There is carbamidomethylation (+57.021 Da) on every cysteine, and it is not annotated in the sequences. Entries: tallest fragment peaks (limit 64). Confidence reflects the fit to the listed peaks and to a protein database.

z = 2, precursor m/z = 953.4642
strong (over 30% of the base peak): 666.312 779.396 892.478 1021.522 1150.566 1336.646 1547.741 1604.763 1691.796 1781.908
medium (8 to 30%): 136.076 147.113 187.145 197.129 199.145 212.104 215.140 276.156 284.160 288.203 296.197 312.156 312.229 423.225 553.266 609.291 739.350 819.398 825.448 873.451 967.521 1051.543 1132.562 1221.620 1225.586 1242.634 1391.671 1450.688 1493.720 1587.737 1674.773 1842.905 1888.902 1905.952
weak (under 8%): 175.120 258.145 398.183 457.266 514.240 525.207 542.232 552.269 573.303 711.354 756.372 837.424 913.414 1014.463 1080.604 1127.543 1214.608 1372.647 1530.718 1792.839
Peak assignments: y1+ 147.11, y2+ 276.16, y3+ 423.23, y4+ 552.27, y5+ 609.29, y6+ 666.31, y7+ 779.40, y8+ 892.48, y9+ 1021.52, y10+ 1150.57, y11+ 1336.65, y12+ 1450.69, y13+ 1547.74, y14+ 1604.76, y15+ 1691.80, y16+ 1792.84, b2+ 215.14, b7+ 756.37, b9+ 1014.46, b10+ 1127.54, y2-H2O+ 258.15, y10-H2O+ 1132.56, y13-NH3+ 1530.72, y14-NH3+ 1587.74, y15-NH3+ 1674.77, b2-H2O+ 197.13, b3-H2O+ 284.16, b6-NH3+ 553.27, b7-NH3+ 739.35, a2+ 187.15, p+ 1905.95, internal-PN 212.10, internal-PNW 398.18
Top candidate: ITSGPNWEEILGGEFEK
Chance of being right: 0.99
Modified residues: none
Formula: C86H128N20O29
Error: -0.9 ppm
Share of listed intensity explained: 73%
Bonds covered: 16 of 16
Protein: nitrate reductase (quinone) (narH, A0A144I235)
Residues: 137-153
Species: Enterobacter cloacae
Residues the ladder does not order: none

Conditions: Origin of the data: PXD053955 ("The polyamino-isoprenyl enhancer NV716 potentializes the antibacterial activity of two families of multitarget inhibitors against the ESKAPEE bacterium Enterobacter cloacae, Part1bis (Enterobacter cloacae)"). The sample material stems from Enterobacter cloacae. Sample conditions: strain: ATCC 23355; material: cell lysate; extract: streptavidin enrichment of click-labelled proteins. The digest was prepared with trypsin. Instrument used: Q Exactive Plus. The software merged each recognised isotope cluster into one peak at charge 1.